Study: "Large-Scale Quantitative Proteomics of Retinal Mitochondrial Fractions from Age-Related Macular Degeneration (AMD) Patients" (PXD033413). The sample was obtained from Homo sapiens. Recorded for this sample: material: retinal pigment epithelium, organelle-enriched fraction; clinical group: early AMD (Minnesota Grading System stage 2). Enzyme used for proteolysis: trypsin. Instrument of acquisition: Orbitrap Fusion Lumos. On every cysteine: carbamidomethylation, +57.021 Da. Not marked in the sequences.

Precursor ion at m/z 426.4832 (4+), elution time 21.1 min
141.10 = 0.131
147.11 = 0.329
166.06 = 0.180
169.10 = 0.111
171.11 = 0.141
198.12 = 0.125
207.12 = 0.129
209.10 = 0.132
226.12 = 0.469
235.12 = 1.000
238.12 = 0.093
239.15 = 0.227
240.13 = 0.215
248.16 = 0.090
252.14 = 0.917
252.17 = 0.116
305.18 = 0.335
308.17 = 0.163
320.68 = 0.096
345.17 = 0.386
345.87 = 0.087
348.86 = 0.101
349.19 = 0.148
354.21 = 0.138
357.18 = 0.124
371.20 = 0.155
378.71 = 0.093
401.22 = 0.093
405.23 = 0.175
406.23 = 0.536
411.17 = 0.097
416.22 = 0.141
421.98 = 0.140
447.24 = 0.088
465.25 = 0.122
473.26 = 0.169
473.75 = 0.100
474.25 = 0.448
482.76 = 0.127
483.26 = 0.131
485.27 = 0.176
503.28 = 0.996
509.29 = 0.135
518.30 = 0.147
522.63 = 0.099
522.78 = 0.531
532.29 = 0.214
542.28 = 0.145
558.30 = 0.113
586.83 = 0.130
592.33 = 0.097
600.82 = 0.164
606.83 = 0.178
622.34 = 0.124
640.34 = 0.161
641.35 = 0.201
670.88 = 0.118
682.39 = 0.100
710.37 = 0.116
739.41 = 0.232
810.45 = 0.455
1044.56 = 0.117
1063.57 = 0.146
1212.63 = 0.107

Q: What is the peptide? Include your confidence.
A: HPQKPAPHAVHPTGTK, 99%

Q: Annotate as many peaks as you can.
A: 147.11 -> y1; 248.16 -> y2; 305.18 -> y3; 406.23 -> y4; 503.28 -> y5; 252.14 -> y5++; 640.34 -> y6; 320.68 -> y6++; 739.41 -> y7; 810.45 -> y8; 474.25 -> y9++; 1044.56 -> y10; 522.78 -> y10++; 348.86 -> y10+++; 558.30 -> y11++; 1212.63 -> y12; 606.83 -> y12++; 670.88 -> y13++; 522.63 -> y15+++; 235.12 -> b2; 378.71 -> b7++; 447.24 -> b8++; 482.76 -> b9++; 1063.57 -> b10; 532.29 -> b10++; 600.82 -> b11++; 485.27 -> y5-H2O; 622.34 -> y6-H2O; 465.25 -> y9-H2O++; 345.17 -> b3-H2O; 473.26 -> b4-H2O; 641.35 -> b6-H2O; 473.75 -> b9-H2O++; 207.12 -> a2; 421.98 -> prec-H2O++++; 141.10 -> int. PA-CO; 169.10 -> int. PA; 171.11 -> int. AV; 198.12 -> int. PQ-CO; 209.10 -> int. HA; 226.12 -> int. PQ; 308.17 -> int. HAV; 354.21 -> int. PQK; 357.18 -> int. PTGT; 405.23 -> int. PHAV; 483.26 -> b9++ iso1

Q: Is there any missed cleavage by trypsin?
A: Count: 0.

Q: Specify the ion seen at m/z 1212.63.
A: m/z 1212.63, ion y12, the last 12 residues (PAPHAVHPTGTK), charge 1+.